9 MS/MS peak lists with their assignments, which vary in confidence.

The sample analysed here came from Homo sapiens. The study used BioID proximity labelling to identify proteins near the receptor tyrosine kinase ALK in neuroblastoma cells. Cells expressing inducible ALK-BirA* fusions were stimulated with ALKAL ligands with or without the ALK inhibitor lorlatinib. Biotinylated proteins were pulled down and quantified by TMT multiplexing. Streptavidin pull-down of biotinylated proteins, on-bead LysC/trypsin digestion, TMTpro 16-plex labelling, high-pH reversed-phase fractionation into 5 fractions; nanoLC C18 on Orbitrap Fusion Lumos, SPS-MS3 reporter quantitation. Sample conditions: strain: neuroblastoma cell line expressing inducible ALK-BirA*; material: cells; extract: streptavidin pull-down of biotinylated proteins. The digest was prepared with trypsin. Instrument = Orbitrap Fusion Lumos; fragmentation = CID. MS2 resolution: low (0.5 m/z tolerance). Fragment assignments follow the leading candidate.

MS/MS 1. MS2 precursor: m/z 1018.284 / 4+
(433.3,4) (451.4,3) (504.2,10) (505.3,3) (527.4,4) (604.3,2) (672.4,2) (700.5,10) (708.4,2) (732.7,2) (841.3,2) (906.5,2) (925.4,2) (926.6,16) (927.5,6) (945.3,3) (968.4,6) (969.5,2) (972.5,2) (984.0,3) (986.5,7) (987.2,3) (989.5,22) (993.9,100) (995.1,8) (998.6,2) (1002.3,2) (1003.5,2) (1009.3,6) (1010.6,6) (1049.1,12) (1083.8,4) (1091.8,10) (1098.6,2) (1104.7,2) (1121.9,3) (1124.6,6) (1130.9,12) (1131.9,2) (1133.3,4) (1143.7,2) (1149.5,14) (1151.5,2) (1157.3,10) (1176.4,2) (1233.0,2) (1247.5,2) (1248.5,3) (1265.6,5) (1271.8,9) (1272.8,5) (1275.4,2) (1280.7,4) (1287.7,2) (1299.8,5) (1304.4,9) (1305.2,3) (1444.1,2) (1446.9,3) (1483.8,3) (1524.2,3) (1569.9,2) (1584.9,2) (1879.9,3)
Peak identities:
precursor-H3PO4++++: 993.9
b7: 926.6
b28-H3PO4+++: 1149.5
y20++: 1130.9
y25+++: 1049.1
b3: 504.2
b5: 700.5
y28+++ or y29-H3PO4+++: 1157.3
y8-NH3: 986.5
b7 iso1: 927.5
y4: 527.4
b2: 433.3
b3 iso1: 505.3
y5: 708.4
b25++: 1569.9
y12: 1287.7
Likeliest peptide: [TMTpro]-AGAPVPEPPK[TMTpro]EEQQQALEQFAAAAAHST[Phospho]PVRR
Conf.: 80%
Not ruled out: [TMTpro]-AGAPVPEPPK[TMTpro]EEQQQALEQFAAAAAHS[Phospho]TPVRR, probability 15%
The site of the modification is ambiguous.

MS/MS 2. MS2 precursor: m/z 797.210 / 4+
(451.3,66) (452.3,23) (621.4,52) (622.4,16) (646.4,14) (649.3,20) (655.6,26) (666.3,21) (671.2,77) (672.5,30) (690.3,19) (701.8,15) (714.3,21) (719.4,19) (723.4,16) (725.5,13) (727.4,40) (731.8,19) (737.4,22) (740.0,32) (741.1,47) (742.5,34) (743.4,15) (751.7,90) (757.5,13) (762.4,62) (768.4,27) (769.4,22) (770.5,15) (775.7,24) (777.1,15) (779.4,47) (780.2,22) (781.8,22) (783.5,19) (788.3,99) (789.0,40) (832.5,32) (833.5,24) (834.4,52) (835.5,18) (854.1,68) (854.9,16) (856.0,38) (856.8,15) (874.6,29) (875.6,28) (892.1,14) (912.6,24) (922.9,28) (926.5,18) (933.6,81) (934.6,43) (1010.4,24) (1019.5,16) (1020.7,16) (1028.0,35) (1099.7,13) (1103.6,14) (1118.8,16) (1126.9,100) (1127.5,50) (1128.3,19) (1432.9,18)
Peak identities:
y19++: 1126.9
b12++: 788.3
y19+++: 751.7
b6: 933.6
y14++: 854.1
y1: 451.3
y3: 621.4
b5: 834.4
b6 iso1: 934.6
y17++: 1028.0
b11++ or y12-H2O++: 740.0
b23+++: 874.6
y4: 768.4
y1 iso1: 452.3
y18+++: 719.4
b5 iso1: 835.5
y6: 926.5
y3 iso1: 622.4
Likeliest peptide: [TMTpro]-VVPAYVPTPIHPIFGGATHSAFGLK[TMTpro] at M+1
Conf.: 99%
Calculated monoisotopic mass: 3183.8094 Da | Cleavages seen: 11 of 24 | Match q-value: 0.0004

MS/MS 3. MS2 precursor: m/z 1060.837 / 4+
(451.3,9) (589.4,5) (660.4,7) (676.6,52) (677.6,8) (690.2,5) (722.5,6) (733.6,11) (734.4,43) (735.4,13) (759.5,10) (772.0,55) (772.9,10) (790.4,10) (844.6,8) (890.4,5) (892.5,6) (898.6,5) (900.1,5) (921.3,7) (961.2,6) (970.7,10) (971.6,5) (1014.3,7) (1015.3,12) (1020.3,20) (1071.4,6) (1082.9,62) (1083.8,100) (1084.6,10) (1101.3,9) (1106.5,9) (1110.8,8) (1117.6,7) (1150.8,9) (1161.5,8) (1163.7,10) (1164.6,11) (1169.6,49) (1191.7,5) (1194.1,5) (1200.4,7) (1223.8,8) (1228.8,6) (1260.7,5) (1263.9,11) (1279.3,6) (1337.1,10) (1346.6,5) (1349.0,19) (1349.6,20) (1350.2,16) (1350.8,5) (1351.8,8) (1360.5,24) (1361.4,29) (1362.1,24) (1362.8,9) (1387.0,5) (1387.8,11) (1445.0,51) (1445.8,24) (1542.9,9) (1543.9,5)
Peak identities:
b9++: 772.0
y7++: 676.6
b24++: 1445.0
b28+++: 1169.6
y3: 734.4
y22++: 1349.6
b15++: 1020.3
y3 iso1: 735.4
y14++: 1015.3
b5: 759.5
b14++: 970.7
b17++: 1106.5
y17++: 1150.8
y1: 451.3
y16++: 1101.3
b9: 1542.9
y5: 1223.8
b8: 1110.8
y7: 1351.8
y25+++: 1117.6
b4: 660.4
b12++: 892.5
y19++: 1228.8
b21++: 1279.3
b3: 589.4
b6: 890.4
b9 iso1: 1543.9
y27+++: 1194.1
Likeliest peptide: [TMTpro]-GVQAVMGYK[TMTpro]PGSGVVTASTASSEN[Deamidated]GAGK[TMTpro]PWK[TMTpro] at M+1
Conf.: 90%
Calculated monoisotopic mass: 4238.3152 Da | Cleavages seen: 15 of 30

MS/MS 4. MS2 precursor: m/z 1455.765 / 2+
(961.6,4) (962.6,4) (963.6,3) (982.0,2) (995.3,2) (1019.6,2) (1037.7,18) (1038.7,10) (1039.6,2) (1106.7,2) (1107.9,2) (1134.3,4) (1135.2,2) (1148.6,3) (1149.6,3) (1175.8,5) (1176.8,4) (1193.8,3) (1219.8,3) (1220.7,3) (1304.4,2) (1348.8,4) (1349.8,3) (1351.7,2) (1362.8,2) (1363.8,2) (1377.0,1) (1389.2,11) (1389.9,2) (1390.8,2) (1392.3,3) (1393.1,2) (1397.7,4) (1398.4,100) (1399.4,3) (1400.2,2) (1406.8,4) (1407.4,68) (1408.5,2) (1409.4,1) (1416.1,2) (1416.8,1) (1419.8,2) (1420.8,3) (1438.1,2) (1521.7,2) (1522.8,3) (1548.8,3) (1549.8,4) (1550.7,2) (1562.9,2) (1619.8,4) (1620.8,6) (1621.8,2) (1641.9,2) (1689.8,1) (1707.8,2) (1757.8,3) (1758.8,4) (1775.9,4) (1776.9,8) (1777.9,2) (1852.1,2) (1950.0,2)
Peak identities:
y4: 1037.7
y4 iso1: 1038.7
y18-H3PO4++: 1175.8
b7: 962.6
b14: 1619.8
b16-H3PO4: 1775.9
b11: 1348.8
b13: 1548.8
b11 iso1: 1349.8
y6-H3PO4: 1193.8
b10: 1219.8
b9: 1148.6
b7 iso1: 963.6
b10 iso1: 1220.7
b9 iso1: 1149.6
y7: 1362.8
b12: 1419.8
y9: 1562.9
y7 iso1: 1363.8
y5-H3PO4: 1106.7
Likeliest peptide: [TMTpro]-ASLGSLEGEAEAEASS[Phospho]PK[TMTpro]GK[TMTpro]
Conf.: 85%
Not ruled out: other, probability 15%
Calculated monoisotopic mass: 2909.5205 Da | Cleavages seen: 8 of 19 | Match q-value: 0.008

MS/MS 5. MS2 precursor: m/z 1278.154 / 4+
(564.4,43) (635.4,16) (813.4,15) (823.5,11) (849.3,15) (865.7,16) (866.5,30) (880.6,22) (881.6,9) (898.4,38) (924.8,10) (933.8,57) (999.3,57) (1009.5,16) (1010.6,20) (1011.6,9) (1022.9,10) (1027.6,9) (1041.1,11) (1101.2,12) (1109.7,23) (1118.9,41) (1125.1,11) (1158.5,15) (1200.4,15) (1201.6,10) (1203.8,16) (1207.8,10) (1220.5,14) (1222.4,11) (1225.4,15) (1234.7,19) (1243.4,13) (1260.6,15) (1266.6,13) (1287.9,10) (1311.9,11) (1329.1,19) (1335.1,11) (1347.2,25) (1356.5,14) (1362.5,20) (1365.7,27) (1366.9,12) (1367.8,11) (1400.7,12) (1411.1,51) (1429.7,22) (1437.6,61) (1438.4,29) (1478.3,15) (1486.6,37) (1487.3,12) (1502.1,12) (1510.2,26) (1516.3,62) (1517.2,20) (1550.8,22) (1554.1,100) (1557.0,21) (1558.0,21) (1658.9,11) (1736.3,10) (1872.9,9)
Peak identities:
b20++: 1437.6
y16++: 933.8
b12++: 999.3
y2: 564.4
y20++: 1118.9
y11: 1365.7
y20-H2O++: 1109.7
y6: 880.6
y28++: 1557.0
y3: 635.4
y7: 1009.5
b5: 1203.8
y21++: 1200.4
y10: 1266.6
y11 iso1: 1366.9
y25++: 1400.7
y5: 823.5
b26++: 1736.3
y6 iso1: 881.6
b29++: 1872.9
Likeliest peptide: [TMTpro]-K[TMTpro]SNHQEFEAVAM[Oxidation]PESLESAYPEGSQVGSEVGTVEGSTALK[TMTpro] at M+1
Conf.: 30%
Not ruled out: [TMTpro]-K[TMTpro]SNH[Oxidation]QEFEAVAMPESLESAYPEGSQVGSEVGTVEGSTALK[TMTpro] at M+1, probability 25%; [TMTpro]-K[TMTpro]SN[Deamidated]HQEFEAVAM[Oxidation]PESLESAYPEGSQVGSEVGTVEGSTALK[TMTpro], probability 25%; [TMTpro]-K[TMTpro]SNHQ[Deamidated]EFEAVAM[Oxidation]PESLESAYPEGSQVGSEVGTVEGSTALK[TMTpro], probability 5%; other, probability 15%

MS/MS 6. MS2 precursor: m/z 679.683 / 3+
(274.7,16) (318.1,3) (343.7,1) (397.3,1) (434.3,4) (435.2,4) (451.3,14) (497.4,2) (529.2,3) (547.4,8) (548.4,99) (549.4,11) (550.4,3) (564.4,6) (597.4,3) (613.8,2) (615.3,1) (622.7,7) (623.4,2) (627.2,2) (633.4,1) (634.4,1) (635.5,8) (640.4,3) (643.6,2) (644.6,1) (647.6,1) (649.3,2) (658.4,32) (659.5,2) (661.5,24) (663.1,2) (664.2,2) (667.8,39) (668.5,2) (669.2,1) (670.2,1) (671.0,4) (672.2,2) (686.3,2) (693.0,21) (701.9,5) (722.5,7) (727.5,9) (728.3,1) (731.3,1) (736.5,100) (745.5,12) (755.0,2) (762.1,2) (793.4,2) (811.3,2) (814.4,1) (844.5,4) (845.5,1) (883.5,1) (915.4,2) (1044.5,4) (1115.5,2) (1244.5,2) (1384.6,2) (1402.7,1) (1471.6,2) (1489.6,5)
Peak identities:
b16-H2O++: 736.5
y2: 548.4
b7 or b14++: 658.4
b15-H2O++: 693.0
y2++: 274.7
y1: 451.3
b16++: 745.5
y2 iso1: 549.4
y3: 635.5
b13++: 622.7
y4: 722.5
b15++: 701.9
b16: 1489.6
b9: 844.5
b11: 1044.5
y1-NH3: 434.3
y3++: 318.1
b6: 529.2
y9++: 597.4
b7-H2O: 640.4
b13: 1244.5
b12: 1115.5
b10: 915.4
b16-H2O: 1471.6
b13-H2O++: 613.8
b9 iso1: 845.5
Likeliest peptide: ASLGSLEGEAEAEASSPK[TMTpro]
Conf.: 99%
Calculated monoisotopic mass: 2036.0234 Da | Cleavages seen: 10 of 17 | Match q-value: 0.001

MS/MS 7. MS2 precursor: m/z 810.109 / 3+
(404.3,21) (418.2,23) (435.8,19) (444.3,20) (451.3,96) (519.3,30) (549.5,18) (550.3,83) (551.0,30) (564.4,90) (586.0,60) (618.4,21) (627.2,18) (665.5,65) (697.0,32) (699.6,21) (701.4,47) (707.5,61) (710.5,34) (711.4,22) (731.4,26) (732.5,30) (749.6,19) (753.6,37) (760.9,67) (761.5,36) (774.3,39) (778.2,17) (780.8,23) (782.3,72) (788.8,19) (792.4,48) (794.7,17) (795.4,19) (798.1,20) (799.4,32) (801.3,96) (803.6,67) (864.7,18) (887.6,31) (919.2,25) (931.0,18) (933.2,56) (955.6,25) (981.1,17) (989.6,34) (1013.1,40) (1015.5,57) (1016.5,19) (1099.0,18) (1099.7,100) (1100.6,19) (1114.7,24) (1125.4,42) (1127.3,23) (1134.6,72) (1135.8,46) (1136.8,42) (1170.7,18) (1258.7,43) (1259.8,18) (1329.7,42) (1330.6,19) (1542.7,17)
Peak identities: none made
Likeliest peptide: no confident match

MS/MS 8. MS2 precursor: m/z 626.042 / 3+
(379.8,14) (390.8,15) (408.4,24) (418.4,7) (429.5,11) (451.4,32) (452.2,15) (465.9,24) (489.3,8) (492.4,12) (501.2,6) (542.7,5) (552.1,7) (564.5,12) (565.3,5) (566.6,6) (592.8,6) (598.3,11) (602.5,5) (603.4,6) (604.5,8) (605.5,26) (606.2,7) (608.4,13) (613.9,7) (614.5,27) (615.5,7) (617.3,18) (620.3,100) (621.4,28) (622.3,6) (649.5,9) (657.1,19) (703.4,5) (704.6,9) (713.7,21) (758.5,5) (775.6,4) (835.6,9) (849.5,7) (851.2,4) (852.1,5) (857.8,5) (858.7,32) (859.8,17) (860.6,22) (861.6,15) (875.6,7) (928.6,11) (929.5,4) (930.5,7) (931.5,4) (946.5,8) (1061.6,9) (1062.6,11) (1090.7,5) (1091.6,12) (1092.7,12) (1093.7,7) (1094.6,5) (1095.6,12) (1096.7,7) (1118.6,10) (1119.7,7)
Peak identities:
precursor-H2O+++: 620.3
y1: 451.4
y5++: 408.4
y6++: 465.9
b12++: 713.7
b11++: 657.1
y4++: 379.8
y2: 564.5
b6-H2O++: 429.5
b9: 1118.6
b8: 1061.6
b12-H2O++: 704.6
b7: 946.5
y3-NH3: 604.5
b6: 875.6
b9 iso1: 1119.7
b1: 418.4
y6: 930.5
y7++: 501.2
b4: 703.4
y4: 758.5
b3: 602.5
y2 iso1: 565.3
y6 iso1: 931.5
Likeliest peptide: [TMTpro]-LLATATAN[Deamidated]GHGLK[TMTpro]
Conf.: 99%
Calculated monoisotopic mass: 1875.1075 Da | Cleavages seen: 9 of 12 | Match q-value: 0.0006

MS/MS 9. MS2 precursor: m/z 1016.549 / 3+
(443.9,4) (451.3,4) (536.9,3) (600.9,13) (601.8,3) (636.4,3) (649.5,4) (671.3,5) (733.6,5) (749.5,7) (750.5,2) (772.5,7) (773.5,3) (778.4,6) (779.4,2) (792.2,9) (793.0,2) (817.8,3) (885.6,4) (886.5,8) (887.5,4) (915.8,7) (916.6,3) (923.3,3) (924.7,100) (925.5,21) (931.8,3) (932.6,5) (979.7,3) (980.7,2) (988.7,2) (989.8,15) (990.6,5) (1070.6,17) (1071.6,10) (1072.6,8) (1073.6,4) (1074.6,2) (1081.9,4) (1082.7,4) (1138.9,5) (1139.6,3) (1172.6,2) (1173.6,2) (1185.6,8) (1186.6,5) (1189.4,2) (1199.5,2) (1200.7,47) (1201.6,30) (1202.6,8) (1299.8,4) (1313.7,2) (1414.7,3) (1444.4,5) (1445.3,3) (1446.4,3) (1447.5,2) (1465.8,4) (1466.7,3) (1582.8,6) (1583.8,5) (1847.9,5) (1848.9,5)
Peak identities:
y15++: 924.7
b7: 1200.7
b7 iso1: 1201.6
y7: 1070.6
b15++: 989.8
b7++: 600.9
y7 iso1: 1071.6
y12++: 792.2
b5: 886.5
y8: 1185.6
y4: 772.5
b4: 749.5
y12: 1582.8
y12 iso1: 1583.8
y15 iso1: 1848.9
y8 iso1: 1186.6
y15: 1847.9
y3: 671.3
b8++: 649.5
b10: 1465.8
y5: 885.6
b5 iso1: 887.5
y1: 451.3
b3: 636.4
b6++: 536.9
b10 iso1: 1466.7
y4 iso1: 773.5
y10: 1414.7
y16++: 988.7
b4 iso1: 750.5
y9: 1313.7
Likeliest peptide: [TMTpro]-SIMIHWQPPAPATQN[Deamidated]GQITGYK[TMTpro]
Conf.: 98%
Calculated monoisotopic mass: 3046.6196 Da | Cleavages seen: 15 of 21